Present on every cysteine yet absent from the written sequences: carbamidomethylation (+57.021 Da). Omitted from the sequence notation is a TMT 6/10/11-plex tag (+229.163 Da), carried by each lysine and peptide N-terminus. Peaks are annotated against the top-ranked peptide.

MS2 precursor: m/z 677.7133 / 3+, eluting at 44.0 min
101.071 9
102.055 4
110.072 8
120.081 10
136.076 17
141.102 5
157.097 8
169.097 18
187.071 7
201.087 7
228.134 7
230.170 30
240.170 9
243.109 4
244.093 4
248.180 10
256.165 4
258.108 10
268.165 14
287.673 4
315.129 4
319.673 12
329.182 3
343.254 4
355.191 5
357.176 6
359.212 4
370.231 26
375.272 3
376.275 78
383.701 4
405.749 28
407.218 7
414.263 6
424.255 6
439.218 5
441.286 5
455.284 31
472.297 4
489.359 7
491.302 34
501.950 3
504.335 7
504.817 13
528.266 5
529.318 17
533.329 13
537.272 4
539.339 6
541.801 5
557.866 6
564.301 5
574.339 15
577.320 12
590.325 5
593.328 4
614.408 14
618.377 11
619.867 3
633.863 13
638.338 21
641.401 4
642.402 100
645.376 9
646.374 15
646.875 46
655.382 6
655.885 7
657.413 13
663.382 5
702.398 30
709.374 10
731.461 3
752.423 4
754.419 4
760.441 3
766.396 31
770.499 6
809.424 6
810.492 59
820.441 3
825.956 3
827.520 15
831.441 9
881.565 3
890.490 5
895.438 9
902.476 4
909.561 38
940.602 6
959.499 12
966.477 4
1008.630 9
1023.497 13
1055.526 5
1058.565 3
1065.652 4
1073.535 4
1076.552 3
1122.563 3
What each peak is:
ion	m/z
y1	376.275
y2	491.302
y3	638.338
y3²⁺	319.673
y4	709.374
y4²⁺	355.191
y5	766.396
y5²⁺	383.701
y6	895.438
y7	966.477
y8	1023.497
y9	1122.563
b1	359.212
b2	472.297
b3	529.318
b4	642.402
b6	810.492
b7	909.561
b8	1008.630
b9	1065.652
y3-CH4SO	574.339
y3-CH4SO²⁺	287.673
y4-CH4SO	645.376
y5-CH4SO	702.398
y6-CH4SO	831.441
y6-H2O²⁺	439.218
y7-CH4SO	902.476
y8-CH4SO	959.499
y9-CH4SO	1058.565
a4	614.408
a7	881.565
internal-VGA	228.134
internal-VVG	256.165
internal-GAE	258.108
internal-GIP	268.165
internal-GAEG	315.129
internal-VGAE	357.176
internal-PAVVG	424.255
imm. E	102.055
cleaved tag	230.170
Candidate: ELGIPAVVGAEGAM[+15.9949]DK (confident, 99%)
Calculated monoisotopic mass: 2030.1124 Da | Bonds covered: 14 of 15 | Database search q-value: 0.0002

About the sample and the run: This one is from Oceanidesulfovibrio marinus. Recorded for this sample: run type: fraction series; strain: CS1; material: cells. Proteolytic enzyme: trypsin. Instrument = Q Exactive Plus; fragmentation = HCD.